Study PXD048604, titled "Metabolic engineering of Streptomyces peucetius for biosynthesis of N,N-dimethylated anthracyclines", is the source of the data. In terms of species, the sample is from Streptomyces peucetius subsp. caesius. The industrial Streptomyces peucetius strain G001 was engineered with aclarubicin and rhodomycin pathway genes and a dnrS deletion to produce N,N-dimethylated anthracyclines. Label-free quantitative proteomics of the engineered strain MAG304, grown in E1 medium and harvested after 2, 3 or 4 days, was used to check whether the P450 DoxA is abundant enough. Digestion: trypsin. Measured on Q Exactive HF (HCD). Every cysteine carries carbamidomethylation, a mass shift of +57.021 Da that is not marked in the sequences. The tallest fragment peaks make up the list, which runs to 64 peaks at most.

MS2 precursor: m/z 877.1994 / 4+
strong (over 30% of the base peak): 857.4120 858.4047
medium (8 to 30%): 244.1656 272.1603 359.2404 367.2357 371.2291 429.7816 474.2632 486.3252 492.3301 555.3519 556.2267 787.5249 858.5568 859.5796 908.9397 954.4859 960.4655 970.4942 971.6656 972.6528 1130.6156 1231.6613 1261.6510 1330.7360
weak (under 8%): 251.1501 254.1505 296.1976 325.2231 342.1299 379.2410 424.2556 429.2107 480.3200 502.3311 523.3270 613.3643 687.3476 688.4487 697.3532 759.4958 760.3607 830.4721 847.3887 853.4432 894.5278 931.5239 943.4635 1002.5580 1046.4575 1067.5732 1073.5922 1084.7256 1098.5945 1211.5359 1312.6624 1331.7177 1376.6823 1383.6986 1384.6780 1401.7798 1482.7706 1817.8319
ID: KLHIPVVAILDTNCDPDEVDYKIPGNDDAIR
Confidence: 99%
Modified residues: only the fixed ones; Intensity explained: 50%; Source protein: Small ribosomal subunit protein uS2 (rpsB, A0ABY6ICF2); Position in protein: 179-209; Taxon: Streptomyces peucetius; Order taken from the database: K1-H3, P5-V6, D11-N13, C14-D15, P16-V19, G25-D27, A29-R31
Fragment ions: 359.2404 y3; 474.2632 y4; 760.3607 y7; 857.4120 y8; 429.2107 y8^2; 970.4942 y9; 1098.5945 y10; 1261.6510 y11; 1376.6823 y12; 908.9397 y16^2; 1046.4575 y18^2; 1211.5359 y21^2; 379.2410 b3; 492.3301 b4; 688.4487 b6; 787.5249 b7; 858.5568 b8; 429.7816 b8^2; 486.3252 b9^2; 1084.7256 b10; 251.1501 internal-LH; 296.1976 internal-PVV; 342.1299 internal-PDE; 367.2357 internal-PVVA; 480.3200 internal-PVVAI; 556.2267 internal-PDEVD